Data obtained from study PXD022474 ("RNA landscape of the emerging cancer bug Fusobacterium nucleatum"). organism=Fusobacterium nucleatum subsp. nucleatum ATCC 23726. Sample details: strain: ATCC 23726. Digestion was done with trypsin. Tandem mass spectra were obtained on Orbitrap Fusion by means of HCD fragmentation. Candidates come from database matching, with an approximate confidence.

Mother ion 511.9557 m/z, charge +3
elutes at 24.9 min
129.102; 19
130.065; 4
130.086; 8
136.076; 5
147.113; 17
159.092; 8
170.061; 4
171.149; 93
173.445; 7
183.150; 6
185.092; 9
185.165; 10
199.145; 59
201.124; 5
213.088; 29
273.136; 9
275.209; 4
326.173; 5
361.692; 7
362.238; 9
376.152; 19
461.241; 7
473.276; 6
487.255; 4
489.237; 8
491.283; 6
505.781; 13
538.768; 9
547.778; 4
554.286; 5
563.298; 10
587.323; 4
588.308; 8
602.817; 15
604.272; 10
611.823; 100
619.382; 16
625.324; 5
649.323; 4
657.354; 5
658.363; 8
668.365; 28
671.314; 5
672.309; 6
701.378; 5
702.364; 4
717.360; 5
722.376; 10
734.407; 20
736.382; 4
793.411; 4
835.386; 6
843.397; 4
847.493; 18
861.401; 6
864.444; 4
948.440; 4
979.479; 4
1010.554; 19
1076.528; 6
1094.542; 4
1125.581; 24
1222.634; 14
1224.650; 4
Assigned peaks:
y1 147.113
y2 275.209
y3 362.238
y4 491.283
y5 619.382
y6 734.407
y7 847.493
y8 1010.554
y8++ 505.781
y9 1125.581
y9++ 563.298
y10 1222.634
y10++ 611.823
y11++ 668.365
b2 199.145
y1-H2O 129.102
y1-NH3 130.086
y4-H2O 473.276
y9-H2O++ 554.286
y10-H2O++ 602.817
a2 171.149
int PD-CO 185.092
int PD 213.088
int LPD 326.173
int PDY 376.152
int LPDY 489.237
Y immonium 136.076
Top hit: VVLPDYLDKESKK [0.99]
Mods: none | Intensity explained: 73% | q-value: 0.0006 | Measured neutral mass: 1532.845 Da | Stretches of unproven order: none